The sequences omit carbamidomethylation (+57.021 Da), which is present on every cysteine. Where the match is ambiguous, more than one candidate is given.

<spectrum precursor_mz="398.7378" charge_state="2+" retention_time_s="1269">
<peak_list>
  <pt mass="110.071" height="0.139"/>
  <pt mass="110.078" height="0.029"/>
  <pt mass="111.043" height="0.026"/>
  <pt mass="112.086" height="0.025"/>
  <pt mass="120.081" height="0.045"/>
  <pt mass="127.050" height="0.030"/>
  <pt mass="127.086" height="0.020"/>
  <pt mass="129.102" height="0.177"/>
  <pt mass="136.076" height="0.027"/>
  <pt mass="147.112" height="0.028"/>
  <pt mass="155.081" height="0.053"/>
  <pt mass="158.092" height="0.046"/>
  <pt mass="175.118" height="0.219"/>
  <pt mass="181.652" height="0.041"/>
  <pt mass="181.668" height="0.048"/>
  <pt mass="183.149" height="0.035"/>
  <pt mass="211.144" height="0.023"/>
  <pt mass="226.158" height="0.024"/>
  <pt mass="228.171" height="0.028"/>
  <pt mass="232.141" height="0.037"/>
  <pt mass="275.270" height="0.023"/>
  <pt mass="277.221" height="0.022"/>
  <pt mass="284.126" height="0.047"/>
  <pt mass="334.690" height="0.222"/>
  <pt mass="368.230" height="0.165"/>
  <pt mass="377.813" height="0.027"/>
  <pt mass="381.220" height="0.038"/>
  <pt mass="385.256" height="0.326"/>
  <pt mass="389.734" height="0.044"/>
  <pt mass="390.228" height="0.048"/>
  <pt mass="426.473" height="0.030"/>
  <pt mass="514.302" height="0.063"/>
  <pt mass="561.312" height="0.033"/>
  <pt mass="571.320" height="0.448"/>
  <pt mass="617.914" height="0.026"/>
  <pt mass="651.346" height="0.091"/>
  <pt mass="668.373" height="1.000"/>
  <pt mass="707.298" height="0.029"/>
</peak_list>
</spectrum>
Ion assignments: 668.373: y6, 571.320: y5, 385.256: y3, 334.690: y6++, 175.118: y1, 368.230: y3-NH3, 651.346: y6-NH3, 514.302: y4, 155.081: internal-PG, 390.228: precursor-NH3++, 284.126: internal-PGE, 158.092: y1-NH3, 389.734: precursor-H2O++, 183.149: internal-PL-CO, 112.086: imm(R-NH3), 226.158: b2, 211.144: internal-PL, 127.086: internal-PG-CO
Rank 1: KPGEPLR
Certainty: near certain, 99%
Other possibilities: -
Modifications: none
Calculated monoisotopic mass: 795.4603 Da
Matched intensity: 77%
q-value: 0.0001
Protein: Urease accessory protein UreG (ureG, P9WFE3)
Observed mass: 795.461 Da
Stretches of unproven order: P5-L6

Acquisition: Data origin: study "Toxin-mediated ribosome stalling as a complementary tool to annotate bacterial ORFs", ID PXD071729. Organism(s): Mycobacterium tuberculosis H37Rv. The digesting enzyme was trypsin. Mass spectrometer used: Orbitrap Eclipse.